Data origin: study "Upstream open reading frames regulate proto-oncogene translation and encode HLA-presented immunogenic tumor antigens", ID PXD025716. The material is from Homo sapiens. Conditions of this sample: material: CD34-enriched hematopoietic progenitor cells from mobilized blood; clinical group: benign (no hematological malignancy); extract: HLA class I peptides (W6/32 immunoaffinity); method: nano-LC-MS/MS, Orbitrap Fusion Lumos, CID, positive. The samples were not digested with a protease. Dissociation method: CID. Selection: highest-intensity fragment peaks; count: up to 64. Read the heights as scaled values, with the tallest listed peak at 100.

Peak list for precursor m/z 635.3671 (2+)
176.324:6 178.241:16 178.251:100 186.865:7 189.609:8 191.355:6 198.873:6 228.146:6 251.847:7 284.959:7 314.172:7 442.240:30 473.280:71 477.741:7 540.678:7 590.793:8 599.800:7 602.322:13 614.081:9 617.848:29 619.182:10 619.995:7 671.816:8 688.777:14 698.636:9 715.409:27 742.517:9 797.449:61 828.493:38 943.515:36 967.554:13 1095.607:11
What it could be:
1. AVRDILEGIQR, 99%
Precursor mass error: -0.3 ppm | Explained intensity: 50% | Backbone bonds with an ion: 7 of 10 | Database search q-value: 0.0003 | Protein: Transcriptional protein SWT1 (SWT1, Q5T5J6) | Protein's organism: Homo sapiens | Precursor neutral mass: 1268.720 Da | Residues the ladder does not order: A1-R3, G8-I9
Fragment assignments: b(4) 442.24, y(4) 473.28, y(5) 602.32, y(6) 715.41, b(7) 797.45, y(7) 828.49, y(8) 943.52, b(9) 967.55, b(10) 1095.61